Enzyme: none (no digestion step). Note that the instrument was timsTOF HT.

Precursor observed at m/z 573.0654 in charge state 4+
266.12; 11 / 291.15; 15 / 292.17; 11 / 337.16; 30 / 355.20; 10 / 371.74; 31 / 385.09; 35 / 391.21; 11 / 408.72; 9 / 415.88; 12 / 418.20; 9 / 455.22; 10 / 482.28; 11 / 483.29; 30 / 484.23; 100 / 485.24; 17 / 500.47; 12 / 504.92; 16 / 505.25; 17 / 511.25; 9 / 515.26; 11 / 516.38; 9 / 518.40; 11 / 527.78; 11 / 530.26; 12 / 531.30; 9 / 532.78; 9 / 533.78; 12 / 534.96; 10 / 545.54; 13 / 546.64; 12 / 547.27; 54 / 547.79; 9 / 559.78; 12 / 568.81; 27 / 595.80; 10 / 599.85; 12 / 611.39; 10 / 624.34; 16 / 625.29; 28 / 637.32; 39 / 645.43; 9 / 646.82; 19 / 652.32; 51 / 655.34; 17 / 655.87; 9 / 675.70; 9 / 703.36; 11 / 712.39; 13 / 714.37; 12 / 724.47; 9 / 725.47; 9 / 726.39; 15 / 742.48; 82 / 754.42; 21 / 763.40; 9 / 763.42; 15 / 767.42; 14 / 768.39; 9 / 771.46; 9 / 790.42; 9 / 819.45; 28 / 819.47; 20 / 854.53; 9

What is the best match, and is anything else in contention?
HQAFPAPKSEPTQQPEKKKI, 0.99

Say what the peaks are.
516.38 y4, 645.43 y5, 742.48 y6, 371.74 y6²⁺, 819.47 y14²⁺, 546.64 y14³⁺, 266.12 b2, 337.16 b3, 484.23 b4, 291.15 b5²⁺, 652.32 b6, 547.27 b10²⁺, 595.80 b11²⁺, 724.47 y6-H2O, 637.32 b12-H2O²⁺, 568.81 precursor-NH3⁴⁺, 455.22 PTQQ internal, 483.29 PEKK internal, 611.39 PEKKK internal